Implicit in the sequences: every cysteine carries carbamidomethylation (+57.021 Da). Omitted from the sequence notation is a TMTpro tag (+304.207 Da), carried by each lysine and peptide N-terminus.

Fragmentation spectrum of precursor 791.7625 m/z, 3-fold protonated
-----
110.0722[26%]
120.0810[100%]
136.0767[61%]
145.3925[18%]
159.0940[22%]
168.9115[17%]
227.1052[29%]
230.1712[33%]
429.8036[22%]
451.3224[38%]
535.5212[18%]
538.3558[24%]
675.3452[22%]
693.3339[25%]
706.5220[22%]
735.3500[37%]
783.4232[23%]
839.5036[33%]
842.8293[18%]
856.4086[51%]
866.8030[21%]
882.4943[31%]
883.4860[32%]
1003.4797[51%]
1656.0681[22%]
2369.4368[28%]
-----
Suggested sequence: DEGSYFLVYGVPGFSK
Reliability: fairly high, 90%
Runners-up: none in contention
Mods: only the fixed ones
Elemental formula: C100[13C]14H167N19[15N]4O31
Error: +4.5 ppm
Bonds covered: 6 of 15
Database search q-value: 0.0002
Taxon: Mus musculus
Stretches of unproven order: D1-S4, L7-V11, P12-F14
Fragment annotation:
m/z 120.0810: imm F
m/z 136.0767: imm Y
m/z 1003.4797: b6
m/z 856.4086: b5
m/z 451.3224: y1
m/z 839.5036: y5
m/z 693.3339: b4
m/z 538.3558: y2

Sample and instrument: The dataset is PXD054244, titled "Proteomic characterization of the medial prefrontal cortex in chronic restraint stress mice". Species of origin: Mus musculus. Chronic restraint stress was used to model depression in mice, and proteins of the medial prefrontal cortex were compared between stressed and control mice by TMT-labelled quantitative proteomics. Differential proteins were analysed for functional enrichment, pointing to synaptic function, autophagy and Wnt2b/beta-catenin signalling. Cleaved with trypsin. Spectrometer: Orbitrap Fusion Lumos.